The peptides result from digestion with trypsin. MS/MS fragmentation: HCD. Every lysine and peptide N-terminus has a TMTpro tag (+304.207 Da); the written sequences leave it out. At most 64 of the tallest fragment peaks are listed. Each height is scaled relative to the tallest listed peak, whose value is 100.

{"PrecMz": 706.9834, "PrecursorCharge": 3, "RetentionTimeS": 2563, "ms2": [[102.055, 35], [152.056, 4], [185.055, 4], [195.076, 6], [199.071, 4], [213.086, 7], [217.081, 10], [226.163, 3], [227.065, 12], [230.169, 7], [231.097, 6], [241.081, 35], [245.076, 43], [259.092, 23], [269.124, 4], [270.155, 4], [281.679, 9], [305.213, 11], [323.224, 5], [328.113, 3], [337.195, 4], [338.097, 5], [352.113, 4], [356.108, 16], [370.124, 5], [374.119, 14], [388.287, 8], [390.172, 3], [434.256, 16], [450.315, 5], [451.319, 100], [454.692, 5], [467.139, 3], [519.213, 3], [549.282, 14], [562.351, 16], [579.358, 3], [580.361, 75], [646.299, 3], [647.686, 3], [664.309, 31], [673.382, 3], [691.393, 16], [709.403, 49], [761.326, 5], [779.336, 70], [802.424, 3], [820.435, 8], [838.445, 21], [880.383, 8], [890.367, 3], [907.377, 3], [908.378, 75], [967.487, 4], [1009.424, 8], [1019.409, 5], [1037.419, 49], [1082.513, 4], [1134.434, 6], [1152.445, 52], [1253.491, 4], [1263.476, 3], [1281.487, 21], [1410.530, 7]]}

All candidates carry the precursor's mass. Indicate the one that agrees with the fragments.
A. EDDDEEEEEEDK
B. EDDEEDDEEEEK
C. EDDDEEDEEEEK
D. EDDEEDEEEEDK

Option C.

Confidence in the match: 99%
Peak annotations: y1 451.32, b5 908.38, y2 580.36, b4 779.34, b7 1152.45, b6 1037.42, y3 709.40, internal DE 245.08, immonium E 102.06, internal EE-H2O 241.08, b3 664.31, internal EE 259.09, b8 1281.49, y4 838.45, y3-H2O 691.39, b1 434.26, internal DEE-H2O 356.11, y2-H2O 562.35, b2 549.28, internal DEE 374.12, internal DE-H2O 227.07, tag ion 305.21, internal DE-CO 217.08, y2-H2O++ 281.68, y4-H2O 820.44, a6 1009.42, a5 880.38, b9 1410.53, internal EE-CO 231.10, b7-H2O 1134.43, b6-H2O 1019.41, b4-H2O 761.33, y5 967.49, a8 1253.49, y6 1082.51, b3-H2O 646.30, b5-H2O 890.37, b8-H2O 1263.48, y1++ 226.16